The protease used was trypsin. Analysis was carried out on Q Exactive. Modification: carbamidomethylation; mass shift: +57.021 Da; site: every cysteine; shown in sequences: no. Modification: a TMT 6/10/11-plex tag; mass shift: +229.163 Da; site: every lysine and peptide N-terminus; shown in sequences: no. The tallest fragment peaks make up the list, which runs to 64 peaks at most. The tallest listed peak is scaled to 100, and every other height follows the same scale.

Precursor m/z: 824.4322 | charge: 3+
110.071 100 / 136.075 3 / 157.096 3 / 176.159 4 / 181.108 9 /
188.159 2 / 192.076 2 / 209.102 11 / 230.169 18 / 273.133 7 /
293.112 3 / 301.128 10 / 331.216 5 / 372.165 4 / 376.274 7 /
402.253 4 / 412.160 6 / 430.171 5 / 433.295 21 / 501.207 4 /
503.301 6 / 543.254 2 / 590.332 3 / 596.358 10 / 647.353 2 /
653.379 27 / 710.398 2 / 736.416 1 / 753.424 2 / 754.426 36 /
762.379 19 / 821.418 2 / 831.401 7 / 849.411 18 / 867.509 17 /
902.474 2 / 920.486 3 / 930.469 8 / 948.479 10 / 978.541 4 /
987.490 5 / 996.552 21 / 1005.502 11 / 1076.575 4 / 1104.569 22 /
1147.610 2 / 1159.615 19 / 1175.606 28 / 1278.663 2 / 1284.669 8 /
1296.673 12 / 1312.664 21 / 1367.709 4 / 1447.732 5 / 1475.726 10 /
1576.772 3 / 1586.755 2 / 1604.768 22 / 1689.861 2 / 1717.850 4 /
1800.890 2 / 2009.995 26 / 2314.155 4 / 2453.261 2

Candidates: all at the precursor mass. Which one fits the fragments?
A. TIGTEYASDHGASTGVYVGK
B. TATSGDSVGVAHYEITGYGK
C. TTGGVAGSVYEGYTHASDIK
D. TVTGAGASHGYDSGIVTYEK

B, namely TATSGDSVGVAHYEITGYGK.

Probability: 99%
Fragment annotation: 110.071 -> H immonium, 136.075 -> Y immonium, 157.096 -> internal VG, 181.108 -> internal AH-CO, 209.102 -> internal AH, 230.169 -> cleaved tag, 273.133 -> internal HY-CO, 293.112 -> internal YE, 301.128 -> internal HY, 331.216 -> b1+, 372.165 -> internal AHY, 376.274 -> y1+, 402.253 -> b2+, 412.160 -> internal HYE-H2O, 430.171 -> internal HYE, 433.295 -> y2+, 501.207 -> internal AHYE, 503.301 -> b3+, 543.254 -> internal HYEI, 590.332 -> b4+, 596.358 -> y3+, 647.353 -> b5+, 653.379 -> y4+, 736.416 -> y5-H2O+, 754.426 -> y5+, 762.379 -> b6+, 821.418 -> a7+, 831.401 -> b7-H2O+, 849.411 -> b7+, 867.509 -> y6+, 920.486 -> a8+, 930.469 -> b8-H2O+, 948.479 -> b8+, 978.541 -> y7-H2O+, 987.490 -> b9-H2O+, 996.552 -> y7+, 1005.502 -> b9+, 1076.575 -> a10+, 1104.569 -> b10+, 1147.610 -> a11+, 1159.615 -> y8+, 1175.606 -> b11+, 1278.663 -> y9-H2O+, 1284.669 -> a12+, 1296.673 -> y9+, 1312.664 -> b12+, 1367.709 -> y10+, 1447.732 -> a13+, 1475.726 -> b13+, 1576.772 -> a14+, 1586.755 -> b14-H2O+, 1604.768 -> b14+, 1689.861 -> a15+, 1717.850 -> b15+, 1800.890 -> b16-H2O+